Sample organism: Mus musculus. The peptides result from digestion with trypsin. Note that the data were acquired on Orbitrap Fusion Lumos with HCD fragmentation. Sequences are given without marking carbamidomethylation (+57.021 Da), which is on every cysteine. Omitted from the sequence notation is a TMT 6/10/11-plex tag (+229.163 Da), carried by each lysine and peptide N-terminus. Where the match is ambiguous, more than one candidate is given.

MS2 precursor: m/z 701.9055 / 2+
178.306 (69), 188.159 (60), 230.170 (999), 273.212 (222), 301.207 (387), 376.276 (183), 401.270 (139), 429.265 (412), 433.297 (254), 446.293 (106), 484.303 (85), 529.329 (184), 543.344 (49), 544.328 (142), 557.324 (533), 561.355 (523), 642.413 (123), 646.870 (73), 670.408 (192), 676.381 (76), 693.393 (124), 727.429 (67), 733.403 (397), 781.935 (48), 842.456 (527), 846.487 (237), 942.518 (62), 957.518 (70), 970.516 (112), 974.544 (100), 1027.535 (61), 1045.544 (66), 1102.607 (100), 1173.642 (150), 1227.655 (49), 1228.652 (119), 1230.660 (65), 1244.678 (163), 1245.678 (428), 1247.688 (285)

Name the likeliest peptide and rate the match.
AQQLGDQGK
Certainty: very high, 99%
Next best: none in contention

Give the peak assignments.
376.276 (y1 +K), 433.297 (y2 +G), 561.355 (y3 +Q), 676.381 (y4 +D), 733.403 (y5 +G), 846.487 (y6 +L), 974.544 (y7 +Q), 1102.607 (y8 +Q), 301.207 (b1 +A), 429.265 (b2 +Q), 557.324 (b3 +Q), 670.408 (b4 +L), 727.429 (b5 +G), 842.456 (b6 +D), 970.516 (b7 +Q), 1027.535 (b8 +G), 543.344 (y3-18), 544.328 (y3-17), 957.518 (y7-17), 273.212 (a1), 401.270 (a2), 529.329 (a3), 642.413 (a4), 942.518 (a7), 693.393 (precursor-17^2), 230.170 (tag ion)

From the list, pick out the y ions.
y1, y2, y3, y4, y5, y6, y7 and y8.